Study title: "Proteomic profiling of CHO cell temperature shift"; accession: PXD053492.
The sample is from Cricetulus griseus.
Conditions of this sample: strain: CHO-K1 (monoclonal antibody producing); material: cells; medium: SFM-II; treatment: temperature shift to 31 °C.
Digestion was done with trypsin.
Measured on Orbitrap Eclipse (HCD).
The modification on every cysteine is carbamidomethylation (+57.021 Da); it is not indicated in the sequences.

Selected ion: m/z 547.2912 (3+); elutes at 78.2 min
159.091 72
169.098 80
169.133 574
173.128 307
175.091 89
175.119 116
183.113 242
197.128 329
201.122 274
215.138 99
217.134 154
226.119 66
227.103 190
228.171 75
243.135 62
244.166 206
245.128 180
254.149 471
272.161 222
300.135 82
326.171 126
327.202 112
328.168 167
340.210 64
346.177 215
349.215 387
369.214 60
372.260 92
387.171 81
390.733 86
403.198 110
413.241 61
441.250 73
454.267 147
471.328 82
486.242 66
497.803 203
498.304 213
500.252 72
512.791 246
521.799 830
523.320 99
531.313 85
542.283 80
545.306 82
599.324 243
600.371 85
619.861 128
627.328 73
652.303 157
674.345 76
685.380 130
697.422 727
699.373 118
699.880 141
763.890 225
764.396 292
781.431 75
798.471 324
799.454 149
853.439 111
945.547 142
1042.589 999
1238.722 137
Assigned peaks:
175.119,y1
215.138,a2
243.135,b2
545.306,y4
674.345,y5
699.373,y11^2
699.880,y11^2 13C
763.890,y12^2
764.396,y12^2 13C
853.439,b7
Interpretation: IEDRIPELEQLER
Assignment confidence: probable, 90%
Mods: none; Monoisotopic mass: 1638.8577 Da; Precursor error: -3.6 ppm; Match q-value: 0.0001; Species: Cricetulus griseus; Measured neutral mass: 1638.852 Da